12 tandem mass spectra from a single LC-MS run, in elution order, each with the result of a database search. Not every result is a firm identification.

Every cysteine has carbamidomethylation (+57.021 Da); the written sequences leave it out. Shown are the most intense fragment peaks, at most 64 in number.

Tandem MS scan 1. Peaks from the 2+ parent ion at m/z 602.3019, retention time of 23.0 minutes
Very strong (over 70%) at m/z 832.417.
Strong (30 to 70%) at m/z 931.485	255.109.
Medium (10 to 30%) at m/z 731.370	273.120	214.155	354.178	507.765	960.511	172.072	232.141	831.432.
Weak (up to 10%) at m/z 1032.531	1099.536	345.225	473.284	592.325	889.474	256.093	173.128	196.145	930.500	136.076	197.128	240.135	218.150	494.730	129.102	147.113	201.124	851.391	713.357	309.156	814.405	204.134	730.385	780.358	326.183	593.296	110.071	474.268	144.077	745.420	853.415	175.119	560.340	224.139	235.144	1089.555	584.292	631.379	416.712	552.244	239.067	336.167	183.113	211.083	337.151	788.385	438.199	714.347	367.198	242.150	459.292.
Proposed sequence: NGTVTQ(+0.98)EQLGR - 50%; else NGTVTQEQ(+0.98)LGR - 45%
Marked peaks for the leading candidate: a2 144.077, b2 172.072, internal TV-CO 173.128, y1 175.119, internal TV-H2O 183.113, internal TV 201.124, internal QL-CO 214.155, y2 232.141, internal QL 242.150, b3-H2O 255.109, b3-NH3 256.093, b3 273.120, y3 345.225, b4-H2O 354.178, y7++ 416.712, y4 473.284, y9-H2O++ 507.765, precursor-H2O++ 593.296, y6-H2O 713.357, y6-NH3 714.347, y6 731.370, y7-H2O 814.405, y7 832.417, y8 931.485, y9 1032.531, y10 1089.555

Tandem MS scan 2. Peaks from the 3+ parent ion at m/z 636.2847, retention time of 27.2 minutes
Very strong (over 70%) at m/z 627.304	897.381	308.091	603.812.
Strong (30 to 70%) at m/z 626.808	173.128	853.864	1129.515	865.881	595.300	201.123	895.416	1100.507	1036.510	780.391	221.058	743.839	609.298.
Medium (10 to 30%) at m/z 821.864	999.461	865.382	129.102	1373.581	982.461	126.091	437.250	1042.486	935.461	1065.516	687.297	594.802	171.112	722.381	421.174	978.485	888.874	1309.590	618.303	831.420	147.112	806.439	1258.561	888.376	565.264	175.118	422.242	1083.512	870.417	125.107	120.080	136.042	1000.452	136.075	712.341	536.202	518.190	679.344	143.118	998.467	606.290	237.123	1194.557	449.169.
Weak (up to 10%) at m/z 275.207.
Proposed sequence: ISGM(+31.99)IDESFDTEQM(+15.99)KK - 90%
Marked peaks: Imm-F 120.080, y1-H2O 129.102, y1 147.112, a2 173.128, b2 201.123, y2 275.207, internal SGM(+31.99) 308.091, b4 421.174, y3 422.242, internal GM(+31.99)ID 449.169, y9++ 565.264, y5 679.344, y11++ 687.297, y12++ 743.839, y6 780.391, y14-CH4SO++ 821.864, y7-CH4SO 831.420, y14++ 853.864, y15-CH4SO++ 865.382, y15-CH4SO++ isotope 865.881, y15-H2O++ 888.376, y15-NH3++ 888.874, y7 895.416, y15++ 897.381, y8-CH4SO 978.485, y8 1042.486, y9-CH4SO 1065.516, y9 1129.515, y10-CH4SO 1194.557, y10 1258.561, y11-CH4SO 1309.590, y11 1373.581

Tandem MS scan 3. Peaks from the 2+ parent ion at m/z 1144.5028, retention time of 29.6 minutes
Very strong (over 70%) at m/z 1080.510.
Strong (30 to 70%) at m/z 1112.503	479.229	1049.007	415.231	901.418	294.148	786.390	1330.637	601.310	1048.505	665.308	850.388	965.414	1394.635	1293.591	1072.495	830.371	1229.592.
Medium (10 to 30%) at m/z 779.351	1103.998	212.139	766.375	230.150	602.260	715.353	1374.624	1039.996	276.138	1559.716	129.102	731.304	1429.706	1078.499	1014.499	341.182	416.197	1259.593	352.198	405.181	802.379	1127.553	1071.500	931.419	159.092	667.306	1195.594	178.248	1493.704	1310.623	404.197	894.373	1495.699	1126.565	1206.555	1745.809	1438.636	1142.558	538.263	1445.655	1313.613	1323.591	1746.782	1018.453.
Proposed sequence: KMGM(+31.99)GEEVTSQIDANWGQM(+15.99)K - 55%; else KM(+31.99)GMGEEVTSQIDANWGQM(+15.99)K - 30%
Marked peaks for the leading candidate: y1-H2O 129.102, Imm-W 159.092, y2-CH4SO 230.150, y2-H2O 276.138, y2 294.148, y3-H2O 404.197, y3-NH3 405.181, y4-CH4SO 415.231, y4 479.229, y5-CH4SO 601.310, y5 665.308, y6-CH4SO 715.353, y6 779.351, y7-CH4SO 786.390, y7 850.388, b8 894.373, y8-CH4SO 901.418, y8 965.414, y9-CH4SO 1014.499, y9 1078.499, precursor-CH4SO++ 1112.503, y10-CH4SO 1142.558, y10 1206.555, y11-CH4SO 1229.592, y11 1293.591, b12 1323.591, y12-CH4SO 1330.637, y12 1394.635, y13-CH4SO 1429.706, y13 1493.704

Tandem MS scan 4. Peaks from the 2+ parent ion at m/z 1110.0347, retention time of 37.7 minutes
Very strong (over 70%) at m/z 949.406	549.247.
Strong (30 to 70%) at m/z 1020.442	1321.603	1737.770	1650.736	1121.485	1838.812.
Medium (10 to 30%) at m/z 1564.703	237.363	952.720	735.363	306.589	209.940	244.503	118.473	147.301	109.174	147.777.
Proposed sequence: LGPLTSSNQSLTAPTSN(+0.98)NEMR - 85%
Marked peaks: y4 549.247, y8 949.406, y9 1020.442, y10 1121.485, y12 1321.603, y15 1650.736, y16 1737.770, y17 1838.812

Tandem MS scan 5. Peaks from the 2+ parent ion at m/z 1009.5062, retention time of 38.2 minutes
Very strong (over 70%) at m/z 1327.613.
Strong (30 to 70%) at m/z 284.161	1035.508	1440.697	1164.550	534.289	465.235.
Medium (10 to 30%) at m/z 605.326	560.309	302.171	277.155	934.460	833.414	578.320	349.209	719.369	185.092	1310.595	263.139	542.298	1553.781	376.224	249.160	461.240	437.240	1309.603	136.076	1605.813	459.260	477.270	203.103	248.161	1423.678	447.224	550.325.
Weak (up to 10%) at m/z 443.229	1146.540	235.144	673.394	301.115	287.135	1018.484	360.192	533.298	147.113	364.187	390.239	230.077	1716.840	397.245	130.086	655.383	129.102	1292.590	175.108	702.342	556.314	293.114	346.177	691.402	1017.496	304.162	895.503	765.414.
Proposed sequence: TTVYLIYETTNNAGQTTK - 99%
Marked peaks: y1-H2O 129.102, y1-NH3 130.086, Imm-Y 136.076, y1 147.113, a2 175.108, b2-H2O 185.092, b2 203.103, internal VY-CO 235.144, y2 248.161, internal YL-CO 249.160, internal VY 263.139, internal YL 277.155, b3-H2O 284.161, internal GQT 287.135, internal YE 293.114, b3 302.171, internal TVY-H2O 346.177, y3 349.209, internal TVY 364.187, internal VYL 376.224, internal YLI 390.239, a4 437.240, b4-H2O 447.224, y4-H2O 459.260, b4 465.235, y4 477.270, y5 534.289, a5 550.325, b5-H2O 560.309, b5 578.320, y6 605.326, b6-H2O 673.394, b6 691.402, y7-NH3 702.342, y7 719.369, y8 833.414, y9 934.460, y10-H2O 1017.496, y10-NH3 1018.484, y10 1035.508, y11-H2O 1146.540, y11 1164.550, y12-H2O 1309.603, y12-NH3 1310.595, y12 1327.613, y13-NH3 1423.678, y13 1440.697, y14 1553.781, y15 1716.840

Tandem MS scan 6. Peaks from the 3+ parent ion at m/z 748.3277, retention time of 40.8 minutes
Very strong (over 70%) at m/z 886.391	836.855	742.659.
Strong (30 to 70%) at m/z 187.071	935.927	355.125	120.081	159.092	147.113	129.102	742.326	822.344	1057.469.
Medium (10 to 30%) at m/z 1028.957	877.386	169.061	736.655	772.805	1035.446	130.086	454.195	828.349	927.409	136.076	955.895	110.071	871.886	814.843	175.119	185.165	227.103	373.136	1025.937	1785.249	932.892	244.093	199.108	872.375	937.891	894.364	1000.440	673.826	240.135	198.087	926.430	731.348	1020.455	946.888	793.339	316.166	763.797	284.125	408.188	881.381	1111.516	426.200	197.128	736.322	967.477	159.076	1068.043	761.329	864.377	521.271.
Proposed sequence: EGGEVVSNVQAENNAWTSWK, carrying a calcium ion in place of two protons (+37.947 Da) at an undetermined site - 90%
Marked peaks: y1-H2O 129.102, y1-NH3 130.086, y1 147.113, a2 159.076, Imm-W 159.092, b2-H2O 169.061, b2 187.071, b3 244.093, y2-NH3 316.166, b4-H2O 355.125, b4 373.136, b5-H2O 454.195, y4 521.271, y12++ 736.322, precursor-H2O+++ 742.326, precursor-NH3+++ 742.659, y13++ 793.339, y14-NH3++ 828.349, y14++ 836.855, y15-H2O++ 877.386, y15++ 886.391, y16-NH3++ 927.409, y16++ 935.927, y17++ 1000.440, y18++ 1028.957, y19++ 1057.469

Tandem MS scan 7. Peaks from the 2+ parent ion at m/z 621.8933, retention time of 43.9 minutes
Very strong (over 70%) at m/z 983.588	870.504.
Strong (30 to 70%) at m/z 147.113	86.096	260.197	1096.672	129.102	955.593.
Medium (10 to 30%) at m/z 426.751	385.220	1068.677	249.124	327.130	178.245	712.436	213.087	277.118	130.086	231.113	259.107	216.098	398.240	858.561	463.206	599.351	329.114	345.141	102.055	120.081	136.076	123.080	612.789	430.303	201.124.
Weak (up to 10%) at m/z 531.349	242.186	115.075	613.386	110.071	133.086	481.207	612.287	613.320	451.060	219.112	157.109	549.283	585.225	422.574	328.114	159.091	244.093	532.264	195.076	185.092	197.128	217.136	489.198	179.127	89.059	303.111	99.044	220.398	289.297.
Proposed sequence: RIN(+0.98)TILTGLLK - 98%
Marked peaks: Imm-L/I 86.096, y1-H2O 129.102, y1-NH3 130.086, y1 147.113, y2-H2O 242.186, y2 260.197, b3 385.220, b7-H2O++ 398.240, b8-H2O++ 426.751, y4 430.303, y5 531.349, b5 599.351, b6 712.436, y8 858.561, b8 870.504, a9 955.593, b9 983.588, a10 1068.677, b10 1096.672

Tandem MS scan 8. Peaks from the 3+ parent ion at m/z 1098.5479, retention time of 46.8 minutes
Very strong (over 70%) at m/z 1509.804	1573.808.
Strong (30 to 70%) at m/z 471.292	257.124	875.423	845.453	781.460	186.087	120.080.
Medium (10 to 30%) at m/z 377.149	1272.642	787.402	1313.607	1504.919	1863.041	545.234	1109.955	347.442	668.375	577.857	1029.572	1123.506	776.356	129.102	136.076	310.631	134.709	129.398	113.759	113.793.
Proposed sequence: VFDKNDGITMQ(+0.98)IGQAVPGFNEALLNM(+15.99)PVGAK selected as M+2 - 20%; else VFDKNDGITMQIGQ(+0.98)AVPGFNEALLNM(+15.99)PVGAK selected as M+2 - 20%; else VFDKNDGITMQIGQAVPGFNEALLNM(+15.99)PVGAK selected as M+3 - 10%; else VFDKN(+0.98)DGITMQIGQAVPGFNEALLNM(+15.99)PVGAK selected as M+2 - 10%
Marked peaks for the leading candidate: Imm-F 120.080, y1-H2O 129.102, internal GQA 257.124, y5 471.292, internal PGFNE 545.234, y7-CH4SO 668.375, b7 776.356, y8-CH4SO 781.460, y15++ 787.402, y8 845.453, y10 1029.572, y12 1272.642, y15-CH4SO 1509.804, y15 1573.808

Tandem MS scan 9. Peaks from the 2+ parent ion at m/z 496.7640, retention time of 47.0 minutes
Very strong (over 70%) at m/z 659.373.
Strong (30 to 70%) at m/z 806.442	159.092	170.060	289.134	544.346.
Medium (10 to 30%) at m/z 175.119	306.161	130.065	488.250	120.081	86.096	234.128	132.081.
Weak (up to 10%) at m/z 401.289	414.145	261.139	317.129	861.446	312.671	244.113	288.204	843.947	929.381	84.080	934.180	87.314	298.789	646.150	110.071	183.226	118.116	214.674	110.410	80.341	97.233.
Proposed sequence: WFDE(+14.02)LLR - 90%
Marked peaks: Imm-L/I 86.096, Imm-F 120.081, Imm-W 159.092, y1 175.119, y2 288.204, a2 306.161, y3 401.289, precursor-NH3++ 488.250, y4 544.346, y5 659.373, y6 806.442

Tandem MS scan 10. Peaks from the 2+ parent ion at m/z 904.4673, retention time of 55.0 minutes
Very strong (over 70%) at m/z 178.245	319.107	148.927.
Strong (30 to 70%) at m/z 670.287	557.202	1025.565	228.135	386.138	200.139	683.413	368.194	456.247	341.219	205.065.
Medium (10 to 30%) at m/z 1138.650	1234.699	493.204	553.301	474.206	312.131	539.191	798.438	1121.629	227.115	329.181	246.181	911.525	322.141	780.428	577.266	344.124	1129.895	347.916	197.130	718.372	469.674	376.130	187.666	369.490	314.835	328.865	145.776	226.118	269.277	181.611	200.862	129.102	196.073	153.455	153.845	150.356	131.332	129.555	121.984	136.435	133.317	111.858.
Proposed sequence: NLLDKVDNLIIGGGM(+15.99)GY - 99%
Marked peaks: a2 200.139, b2 228.135, internal GGGM(+15.99) 319.107, y3-CH4SO 322.141, b3 341.219, y3 386.138, b4 456.247, y6-CH4SO 493.204, y6 557.202, y7 670.287, b6 683.413, b7-H2O 780.428, b7 798.438, b9 1025.565, b10-NH3 1121.629, b10 1138.650, b11-NH3 1234.699

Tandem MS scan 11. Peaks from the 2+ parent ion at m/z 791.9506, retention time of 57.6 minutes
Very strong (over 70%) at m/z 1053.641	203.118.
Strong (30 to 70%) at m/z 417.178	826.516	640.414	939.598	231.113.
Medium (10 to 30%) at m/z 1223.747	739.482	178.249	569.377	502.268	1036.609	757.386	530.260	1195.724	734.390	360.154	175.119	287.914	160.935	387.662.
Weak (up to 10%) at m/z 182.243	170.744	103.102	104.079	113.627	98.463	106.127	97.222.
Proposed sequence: (+26.02)-GFEGINLSVAPLALR - 90%
Marked peaks: y1 175.119, a2 203.118, b2 231.113, b3 360.154, b4 417.178, a5 502.268, b5 530.260, y5 569.377, y6 640.414, y7 739.482, b7 757.386, y8 826.516, y9 939.598, y10-NH3 1036.609, y10 1053.641, y12 1223.747

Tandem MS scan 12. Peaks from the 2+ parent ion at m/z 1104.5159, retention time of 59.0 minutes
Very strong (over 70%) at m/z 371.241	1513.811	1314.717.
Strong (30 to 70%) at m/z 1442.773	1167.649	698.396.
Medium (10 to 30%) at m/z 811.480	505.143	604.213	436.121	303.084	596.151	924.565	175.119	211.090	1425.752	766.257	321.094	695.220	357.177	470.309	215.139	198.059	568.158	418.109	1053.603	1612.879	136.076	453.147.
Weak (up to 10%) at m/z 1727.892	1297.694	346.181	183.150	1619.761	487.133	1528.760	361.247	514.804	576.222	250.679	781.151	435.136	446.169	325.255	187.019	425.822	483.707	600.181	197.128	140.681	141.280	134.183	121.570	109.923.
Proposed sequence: (+42.01)-MM(+15.99)DCVAQFNELLNNVPVR - 60%; else (+42.01)-M(+15.99)MDCVAQFNELLNNVPVR - 25%
Marked peaks for the leading candidate: y1 175.119, internal VP 197.128, b2-H2O 303.084, b2 321.094, internal NEL 357.177, y3 371.241, b3-H2O 418.109, b3 436.121, internal DCVA 446.169, y4 470.309, a4 568.158, b4 596.151, b5 695.220, y6 698.396, b6 766.257, y7 811.480, y8 924.565, y9 1053.603, y10 1167.649, y11-NH3 1297.694, y11 1314.717, y12-NH3 1425.752, y12 1442.773, y13 1513.811, y14 1612.879

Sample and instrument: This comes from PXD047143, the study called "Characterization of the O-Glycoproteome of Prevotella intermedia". The sample was prepared from Prevotella intermedia ATCC 25611 = DSM 20706. Recorded for this sample: strain: ATCC 25611. Protease used: trypsin. Data were collected on Orbitrap Fusion Lumos.